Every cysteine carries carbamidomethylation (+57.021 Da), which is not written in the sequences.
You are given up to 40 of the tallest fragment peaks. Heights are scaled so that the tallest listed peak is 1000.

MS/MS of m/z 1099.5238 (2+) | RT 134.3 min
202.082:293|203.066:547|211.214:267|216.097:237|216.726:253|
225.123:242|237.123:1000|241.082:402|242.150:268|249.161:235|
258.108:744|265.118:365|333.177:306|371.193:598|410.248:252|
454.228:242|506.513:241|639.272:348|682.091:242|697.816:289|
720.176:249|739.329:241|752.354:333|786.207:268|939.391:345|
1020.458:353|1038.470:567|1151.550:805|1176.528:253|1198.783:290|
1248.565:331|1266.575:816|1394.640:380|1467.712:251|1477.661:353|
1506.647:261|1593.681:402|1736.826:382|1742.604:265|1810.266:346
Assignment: EENLGMHQVLDQTLQELNS
P(correct): 0.90
Modifications: none; Elemental formula: C91H148N26O35S; Calculated monoisotopic mass: 2197.0321 Da; Mass error: +0.4 ppm; Intensity explained: 54%; Cleavages seen: 7 of 18; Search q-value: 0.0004; Protein: Tropomyosin 4a (TPM4, A0A671VL41); Protein positions: 265-283; Observed mass: 2197.033 Da; Order not fixed by the main ion series: E1-Q8, T13-Q15, L17-S19
Labelled peaks:
ion	m/z
y3	333.177
b8	939.391
b9	1038.470
b10	1151.550
b11	1266.575
b12	1394.640
b12^2+	697.816
b15	1736.826
y2-18	202.082
y2-17	203.066
b2-18	241.082
b9-18	1020.458
b11-18	1248.565
b13-18	1477.661
b13-18^2+	739.329
internal LQ	242.150
internal QE	258.108
internal LQE	371.193

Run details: Species: Sparus aurata. Sample details: material: liver; trial: hypoxia; time: 48 h. Protein cleavage by trypsin. Spectra were acquired on Q Exactive.